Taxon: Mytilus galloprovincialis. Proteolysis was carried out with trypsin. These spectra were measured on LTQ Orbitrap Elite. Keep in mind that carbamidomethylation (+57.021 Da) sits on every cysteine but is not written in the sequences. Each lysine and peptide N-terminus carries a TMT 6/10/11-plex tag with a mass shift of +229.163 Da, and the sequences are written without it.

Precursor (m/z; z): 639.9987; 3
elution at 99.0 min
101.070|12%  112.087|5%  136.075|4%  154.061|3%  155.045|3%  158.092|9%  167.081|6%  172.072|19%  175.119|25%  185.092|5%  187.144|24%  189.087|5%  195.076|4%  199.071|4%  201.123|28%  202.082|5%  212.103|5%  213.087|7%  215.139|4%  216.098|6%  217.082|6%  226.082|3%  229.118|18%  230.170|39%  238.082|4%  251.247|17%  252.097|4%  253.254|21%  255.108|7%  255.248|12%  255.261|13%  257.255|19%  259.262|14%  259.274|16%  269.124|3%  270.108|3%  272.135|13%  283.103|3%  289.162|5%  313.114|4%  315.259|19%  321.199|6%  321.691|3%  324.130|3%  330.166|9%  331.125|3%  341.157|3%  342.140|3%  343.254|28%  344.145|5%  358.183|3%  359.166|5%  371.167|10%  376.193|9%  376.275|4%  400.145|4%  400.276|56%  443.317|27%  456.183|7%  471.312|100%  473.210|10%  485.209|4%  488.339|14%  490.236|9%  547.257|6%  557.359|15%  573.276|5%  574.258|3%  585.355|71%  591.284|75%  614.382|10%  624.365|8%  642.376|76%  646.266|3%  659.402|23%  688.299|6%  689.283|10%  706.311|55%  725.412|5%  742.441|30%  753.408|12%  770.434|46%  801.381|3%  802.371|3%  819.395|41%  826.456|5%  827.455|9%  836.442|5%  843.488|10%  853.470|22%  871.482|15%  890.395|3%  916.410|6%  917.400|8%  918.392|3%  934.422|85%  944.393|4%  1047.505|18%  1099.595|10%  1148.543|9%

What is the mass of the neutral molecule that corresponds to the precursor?
That works out to 1916.974 Da: (m/z − 1.00728) × 3.

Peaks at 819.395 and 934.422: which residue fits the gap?
For a gap of 115.027, the match is aspartate (D), with residue mass 115.027.

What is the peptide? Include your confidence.
IGANGQTIDIDTNSNR - 0.99

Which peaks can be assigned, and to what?
101.070 [Q immonium], 112.087 [R-NH3 immonium], 158.092 [y1-NH3], 172.072 [int(NG)], 175.119 [y1], 187.144 [int(TI-CO)], 189.087 [int(DT-CO)], 199.071 [int(DT-H2O)], 201.123 [int(ID-CO)], 202.082 [int(NS)], 215.139 [int(TI)], 216.098 [int(TN)], 217.082 [int(DT)], 229.118 [int(ID)], 230.170 [tag ion], 272.135 [y2-NH3], 289.162 [y2], 313.114 [int(DTN-H2O)], 315.259 [a1], 330.166 [int(TID)], 331.125 [int(DTN)], 343.254 [b1], 344.145 [int(DID)], 358.183 [y3-H2O], 359.166 [y3-NH3], 371.167 [int(ANGQ)], 376.193 [y3], 400.276 [b2], 443.317 [a3], 471.312 [b3], 473.210 [y4-NH3], 490.236 [y4], 557.359 [a4], 573.276 [y5-H2O], 574.258 [y5-NH3], 585.355 [b4], 591.284 [y5], 614.382 [a5], 624.365 [b5-H2O], 642.376 [b5], 688.299 [y6-H2O], 689.283 [y6-NH3], 706.311 [y6], 742.441 [a6], 753.408 [b6-NH3], 770.434 [b6], 801.381 [y7-H2O], 802.371 [y7-NH3], 819.395 [y7], 843.488 [a7], 853.470 [b7-H2O], 871.482 [b7], 916.410 [y8-H2O], 917.400 [y8-NH3], 934.422 [y8], 1047.505 [y9], 1099.595 [b9], 1148.543 [y10]